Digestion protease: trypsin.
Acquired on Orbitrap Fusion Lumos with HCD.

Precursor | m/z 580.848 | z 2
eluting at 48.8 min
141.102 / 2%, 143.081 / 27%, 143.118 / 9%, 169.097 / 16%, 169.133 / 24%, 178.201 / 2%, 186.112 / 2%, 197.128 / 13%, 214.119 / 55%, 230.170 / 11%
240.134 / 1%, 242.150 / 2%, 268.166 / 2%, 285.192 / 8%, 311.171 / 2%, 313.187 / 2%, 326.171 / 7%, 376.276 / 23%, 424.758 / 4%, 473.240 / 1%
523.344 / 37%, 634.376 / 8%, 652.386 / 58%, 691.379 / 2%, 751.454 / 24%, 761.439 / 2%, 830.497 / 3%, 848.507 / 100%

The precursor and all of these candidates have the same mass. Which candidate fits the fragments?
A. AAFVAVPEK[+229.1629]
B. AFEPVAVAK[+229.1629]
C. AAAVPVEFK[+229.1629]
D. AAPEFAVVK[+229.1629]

Answer: C

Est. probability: 0.99
Fragment annotation: 376.28 -> y1 | 523.34 -> y2 | 652.39 -> y3 | 751.45 -> y4 | 848.51 -> y5 | 424.76 -> y5++ | 143.08 -> b2 | 214.12 -> b3 | 313.19 -> b4 | 634.38 -> y3-H2O | 830.50 -> y5-H2O | 285.19 -> a4 | 169.13 -> internal-VP-CO | 197.13 -> internal-VP | 242.15 -> internal-AAV | 268.17 -> internal-AVP | 326.17 -> internal-PVE | 473.24 -> internal-PVEF | 230.17 -> whole tag